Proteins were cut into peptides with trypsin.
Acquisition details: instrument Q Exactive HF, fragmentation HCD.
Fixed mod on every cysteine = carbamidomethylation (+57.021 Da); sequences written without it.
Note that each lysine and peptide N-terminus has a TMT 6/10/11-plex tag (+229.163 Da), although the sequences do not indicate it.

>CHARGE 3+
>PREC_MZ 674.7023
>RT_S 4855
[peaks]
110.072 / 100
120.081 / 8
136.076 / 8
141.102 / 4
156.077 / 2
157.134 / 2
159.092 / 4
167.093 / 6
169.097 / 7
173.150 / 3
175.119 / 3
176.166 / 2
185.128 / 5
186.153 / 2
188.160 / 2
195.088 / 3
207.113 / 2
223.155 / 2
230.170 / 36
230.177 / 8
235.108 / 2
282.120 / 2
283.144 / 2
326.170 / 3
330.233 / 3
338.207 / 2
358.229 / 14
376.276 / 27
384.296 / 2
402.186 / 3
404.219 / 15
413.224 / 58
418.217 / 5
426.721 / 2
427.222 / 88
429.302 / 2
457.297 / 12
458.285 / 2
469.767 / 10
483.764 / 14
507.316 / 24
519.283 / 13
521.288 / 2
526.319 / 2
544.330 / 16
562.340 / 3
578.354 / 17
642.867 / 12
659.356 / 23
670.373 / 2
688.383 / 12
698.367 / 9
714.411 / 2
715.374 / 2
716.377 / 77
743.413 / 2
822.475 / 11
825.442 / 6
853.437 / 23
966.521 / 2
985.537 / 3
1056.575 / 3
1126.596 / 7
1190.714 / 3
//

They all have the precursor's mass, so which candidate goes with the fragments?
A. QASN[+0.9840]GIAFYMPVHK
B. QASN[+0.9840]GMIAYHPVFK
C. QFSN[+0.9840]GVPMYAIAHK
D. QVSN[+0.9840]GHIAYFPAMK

D (QVSN[+0.9840]GHIAYFPAMK). Counting the matched b and y ions gives 2 for A, 2 for B, 2 for C and 17 for D.

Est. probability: 0.99
Fragment matches: 110.07 = Imm-H | 120.08 = Imm-F | 136.08 = Imm-Y | 141.10 = internal-PA-CO | 157.13 = internal-IA-CO | 167.09 = internal-GH-CO | 169.10 = internal-PA | 185.13 = internal-IA | 195.09 = internal-GH | 207.11 = internal-AY-CO | 230.17 = cleaved tag | 235.11 = internal-AY | 330.23 = a1 | 338.21 = y4^2 | 358.23 = b1 | 376.28 = y1 | 418.22 = b6-H2O^2 | 427.22 = b6^2 | 429.30 = a2 | 457.30 = b2 | 483.76 = b7^2 | 507.32 = y2 | 519.28 = b8^2 | 526.32 = b3-H2O | 544.33 = b3 | 578.35 = y3 | 659.36 = b4 | 688.38 = a5 | 698.37 = b5-H2O | 716.38 = b5 | 822.48 = y5 | 825.44 = a6 | 853.44 = b6 | 966.52 = b7 | 985.54 = y6 | 1056.58 = y7